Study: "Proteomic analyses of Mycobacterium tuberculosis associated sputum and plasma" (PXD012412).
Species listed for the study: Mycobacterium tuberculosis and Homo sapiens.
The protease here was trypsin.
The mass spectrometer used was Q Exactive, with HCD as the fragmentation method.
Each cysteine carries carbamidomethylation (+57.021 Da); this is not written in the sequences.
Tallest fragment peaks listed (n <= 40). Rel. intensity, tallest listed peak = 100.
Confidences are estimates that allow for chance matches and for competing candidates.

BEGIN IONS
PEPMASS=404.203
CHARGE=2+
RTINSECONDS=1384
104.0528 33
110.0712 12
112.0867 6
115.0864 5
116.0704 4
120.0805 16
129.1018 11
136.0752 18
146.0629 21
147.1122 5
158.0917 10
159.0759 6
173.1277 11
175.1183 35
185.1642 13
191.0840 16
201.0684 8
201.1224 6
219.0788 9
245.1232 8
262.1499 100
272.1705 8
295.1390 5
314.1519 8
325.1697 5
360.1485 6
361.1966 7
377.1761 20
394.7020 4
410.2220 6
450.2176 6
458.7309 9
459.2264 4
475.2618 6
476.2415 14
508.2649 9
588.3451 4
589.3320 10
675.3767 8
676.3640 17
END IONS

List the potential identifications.
MSLVN[+0.9840]SR 0.99

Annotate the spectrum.
Imm-M 104.0528
Imm-R-NH3 112.0867
y1-NH3 158.0917
SL-CO internal 173.1277
y1 175.1183
a2 191.0840
b2-H2O 201.0684
SL internal 201.1224
b2 219.0788
y2-NH3 245.1232
y2 262.1499
b3-H2O 314.1519
y3-NH3 360.1485
y3 377.1761
y4 476.2415
y5 589.3320
y6 676.3640

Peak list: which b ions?
b2.